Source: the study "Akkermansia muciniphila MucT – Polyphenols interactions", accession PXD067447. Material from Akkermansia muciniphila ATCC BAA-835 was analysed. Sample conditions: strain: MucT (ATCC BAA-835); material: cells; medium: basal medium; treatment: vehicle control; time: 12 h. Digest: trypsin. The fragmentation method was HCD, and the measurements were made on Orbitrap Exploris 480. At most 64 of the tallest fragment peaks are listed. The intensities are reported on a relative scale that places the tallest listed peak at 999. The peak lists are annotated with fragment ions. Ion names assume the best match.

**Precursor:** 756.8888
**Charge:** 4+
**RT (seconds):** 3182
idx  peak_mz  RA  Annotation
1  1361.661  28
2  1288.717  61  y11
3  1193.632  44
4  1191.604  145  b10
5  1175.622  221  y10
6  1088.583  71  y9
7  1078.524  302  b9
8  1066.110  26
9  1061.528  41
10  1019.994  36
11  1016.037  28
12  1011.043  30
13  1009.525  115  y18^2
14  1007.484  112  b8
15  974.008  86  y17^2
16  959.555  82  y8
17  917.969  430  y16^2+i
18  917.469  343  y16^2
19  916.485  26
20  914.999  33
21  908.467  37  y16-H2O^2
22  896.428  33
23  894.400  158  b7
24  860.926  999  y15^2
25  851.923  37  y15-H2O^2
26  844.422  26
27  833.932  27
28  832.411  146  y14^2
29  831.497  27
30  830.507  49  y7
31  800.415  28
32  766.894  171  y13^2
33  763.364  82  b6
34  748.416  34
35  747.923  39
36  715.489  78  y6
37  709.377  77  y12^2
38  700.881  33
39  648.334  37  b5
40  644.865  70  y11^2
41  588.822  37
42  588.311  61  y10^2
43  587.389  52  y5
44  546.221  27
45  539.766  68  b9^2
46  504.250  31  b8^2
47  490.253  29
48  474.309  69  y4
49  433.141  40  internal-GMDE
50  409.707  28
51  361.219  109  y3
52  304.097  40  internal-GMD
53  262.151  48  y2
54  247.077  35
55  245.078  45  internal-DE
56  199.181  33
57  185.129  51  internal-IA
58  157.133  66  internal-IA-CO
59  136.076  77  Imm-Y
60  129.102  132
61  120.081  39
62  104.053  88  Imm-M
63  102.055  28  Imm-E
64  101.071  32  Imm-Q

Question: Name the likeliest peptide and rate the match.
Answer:
1) YKDLQDMIAILGMDELSEEDKLIVSR (prob. 0.98)

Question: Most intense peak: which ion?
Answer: At m/z 860.926 the ion is y15^2, which denotes the last 15 residues (GMDELSEEDKLIVSR), charge 2+.

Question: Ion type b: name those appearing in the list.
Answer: b5, b6, b7, b8, b9 and b10.